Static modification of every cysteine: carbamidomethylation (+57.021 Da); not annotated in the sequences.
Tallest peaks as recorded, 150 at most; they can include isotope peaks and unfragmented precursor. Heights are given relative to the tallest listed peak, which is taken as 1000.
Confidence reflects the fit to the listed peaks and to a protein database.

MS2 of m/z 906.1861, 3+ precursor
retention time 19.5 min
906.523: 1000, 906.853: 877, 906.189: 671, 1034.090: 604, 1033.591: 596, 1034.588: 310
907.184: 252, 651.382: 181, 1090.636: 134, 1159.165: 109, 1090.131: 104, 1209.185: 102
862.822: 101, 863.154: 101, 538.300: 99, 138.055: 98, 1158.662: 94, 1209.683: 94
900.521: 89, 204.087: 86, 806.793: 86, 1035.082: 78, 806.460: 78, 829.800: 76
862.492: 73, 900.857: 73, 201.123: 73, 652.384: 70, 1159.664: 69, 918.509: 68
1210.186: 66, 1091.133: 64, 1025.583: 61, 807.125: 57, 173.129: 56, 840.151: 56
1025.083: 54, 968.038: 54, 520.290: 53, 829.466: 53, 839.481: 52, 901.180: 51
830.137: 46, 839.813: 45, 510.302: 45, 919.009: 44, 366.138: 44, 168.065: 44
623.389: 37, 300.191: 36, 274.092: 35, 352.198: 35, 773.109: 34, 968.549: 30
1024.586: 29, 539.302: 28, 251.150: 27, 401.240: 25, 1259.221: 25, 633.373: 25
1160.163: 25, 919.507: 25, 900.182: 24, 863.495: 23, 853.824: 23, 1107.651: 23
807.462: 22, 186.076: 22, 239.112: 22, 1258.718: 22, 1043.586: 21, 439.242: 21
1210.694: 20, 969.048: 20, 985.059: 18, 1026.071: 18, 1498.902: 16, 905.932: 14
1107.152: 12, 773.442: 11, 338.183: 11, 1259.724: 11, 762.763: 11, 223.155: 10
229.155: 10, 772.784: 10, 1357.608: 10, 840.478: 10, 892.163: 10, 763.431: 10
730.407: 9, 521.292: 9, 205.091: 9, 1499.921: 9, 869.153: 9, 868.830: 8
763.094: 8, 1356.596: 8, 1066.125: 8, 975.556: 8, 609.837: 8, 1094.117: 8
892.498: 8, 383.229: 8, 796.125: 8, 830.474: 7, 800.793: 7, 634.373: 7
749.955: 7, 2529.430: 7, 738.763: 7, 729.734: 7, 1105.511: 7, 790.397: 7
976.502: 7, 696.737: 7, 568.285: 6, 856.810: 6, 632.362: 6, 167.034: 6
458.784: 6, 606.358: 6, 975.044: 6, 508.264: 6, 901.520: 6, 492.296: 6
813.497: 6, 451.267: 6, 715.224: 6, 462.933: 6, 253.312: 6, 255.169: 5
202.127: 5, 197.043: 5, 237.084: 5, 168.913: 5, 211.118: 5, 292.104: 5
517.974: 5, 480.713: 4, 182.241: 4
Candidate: SLVTHIPAGARDIQIVERKKSADVL
Certainty: 90%
Alternatives: n/a
Modifications: none; Precursor mass error: -1.1 ppm; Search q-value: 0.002; Protein's organism: Mus musculus; Precursor neutral mass: 2715.536 Da; Order taken from the database: S1-L2, A8-D12, I13-Q14, I15-E17, R18-K19, S21-L25
Interpreted peaks:
173.129,a2
201.123,b2
202.127,b2 isotope
211.118,internal TH-28
223.155,internal HI-28
239.112,internal TH
251.150,internal HI
300.191,b3
338.183,internal VTH
352.198,internal THI
383.229,b4-18
401.240,b4
451.267,internal LVTH
458.784,y8^2
510.302,a5
520.290,b5-18
521.292,b5-18 isotope
538.300,b5
539.302,b5 isotope
568.285,internal PAGARD
609.837,b12^2
623.389,a6
632.362,y6
633.373,b6-18
634.373,b6-18 isotope
651.382,b6
652.384,b6 isotope
730.407,b14^2
749.955,y13^2
806.460,y22^3
806.793,y22^3 isotope
807.125,y22^3 2nd isotope
807.462,y22^3 3rd isotope
839.481,y23^3
839.813,y23^3 isotope
840.151,y23^3 2nd isotope
840.478,y23^3 3rd isotope
900.182,precursor-18^3
900.521,precursor-17^3
900.857,precursor-17^3 isotope
906.189,precursor^3
906.523,precursor^3 isotope
906.853,precursor^3 2nd isotope
907.184,precursor^3 3rd isotope
985.059,y18^2
1024.586,y19-18^2
1025.083,y19-17^2
1025.583,y19-17^2 isotope
1033.591,y19^2
1034.090,y19^2 isotope
1034.588,y19^2 2nd isotope
1035.082,y19^2 3rd isotope
1090.131,y20^2
1090.636,y20^2 isotope
1091.133,y20^2 2nd isotope
1107.152,b20^2
1107.651,b20^2 isotope
1158.662,y21^2
1159.165,y21^2 isotope
1159.664,y21^2 2nd isotope
1160.163,y21^2 3rd isotope
1209.185,y22^2
1209.683,y22^2 isotope
1210.186,y22^2 2nd isotope
1210.694,y22^2 3rd isotope
1258.718,y23^2
1259.221,y23^2 isotope
1259.724,y23^2 2nd isotope
1498.902,y13

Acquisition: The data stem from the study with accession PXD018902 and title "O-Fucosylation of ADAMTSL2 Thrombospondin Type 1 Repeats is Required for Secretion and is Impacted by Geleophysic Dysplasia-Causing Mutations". The sample was obtained from Mus musculus. Experimental condition: strain: HEK293T (expression host); material: purified recombinant ADAMTSL2-Myc-6xHis protein. The digest was prepared with chymotrypsin. MS2 spectra: HCD, acquired on Q Exactive.